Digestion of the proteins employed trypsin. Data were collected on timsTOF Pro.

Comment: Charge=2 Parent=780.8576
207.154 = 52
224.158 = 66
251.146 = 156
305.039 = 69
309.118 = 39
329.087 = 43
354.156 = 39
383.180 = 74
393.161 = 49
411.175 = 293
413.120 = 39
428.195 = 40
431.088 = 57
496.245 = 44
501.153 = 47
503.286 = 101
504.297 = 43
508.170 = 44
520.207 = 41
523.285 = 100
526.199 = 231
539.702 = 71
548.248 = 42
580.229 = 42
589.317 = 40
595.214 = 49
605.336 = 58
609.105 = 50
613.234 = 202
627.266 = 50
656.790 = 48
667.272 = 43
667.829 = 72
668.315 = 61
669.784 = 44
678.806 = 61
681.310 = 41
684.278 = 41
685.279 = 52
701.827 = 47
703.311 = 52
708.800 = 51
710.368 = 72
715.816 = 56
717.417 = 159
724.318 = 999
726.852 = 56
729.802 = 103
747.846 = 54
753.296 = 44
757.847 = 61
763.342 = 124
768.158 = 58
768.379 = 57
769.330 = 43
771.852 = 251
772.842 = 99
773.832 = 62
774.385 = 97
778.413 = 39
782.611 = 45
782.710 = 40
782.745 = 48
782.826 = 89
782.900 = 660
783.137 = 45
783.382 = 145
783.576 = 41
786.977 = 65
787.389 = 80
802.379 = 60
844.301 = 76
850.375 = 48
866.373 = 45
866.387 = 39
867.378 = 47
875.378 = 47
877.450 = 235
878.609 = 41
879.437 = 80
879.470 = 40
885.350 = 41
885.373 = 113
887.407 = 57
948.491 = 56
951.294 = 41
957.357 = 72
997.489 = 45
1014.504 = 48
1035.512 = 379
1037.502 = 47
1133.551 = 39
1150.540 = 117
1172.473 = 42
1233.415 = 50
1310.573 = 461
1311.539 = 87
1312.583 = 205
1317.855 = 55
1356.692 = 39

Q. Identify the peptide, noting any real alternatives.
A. LHC(cam)N(deam)SAC(cam)LTNTIR
Confidence: 0.99

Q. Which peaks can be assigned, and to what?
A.
724.318: y12 2+
1310.573: y11
1035.512: y9
411.175: b3
771.852: precursor-H2O 2+
877.450: y7
526.199: b4
613.234: b5
717.417: y6
251.146: b2
1150.540: y10
503.286: y4
844.301: b7
383.180: a3
715.816: y12-NH3 2+
948.491: y8
685.279: b12-NH3 2+
393.161: b3-H2O
595.214: b5-H2O
1172.473: b10
684.278: b6
413.120: int HC(cam)N(deam)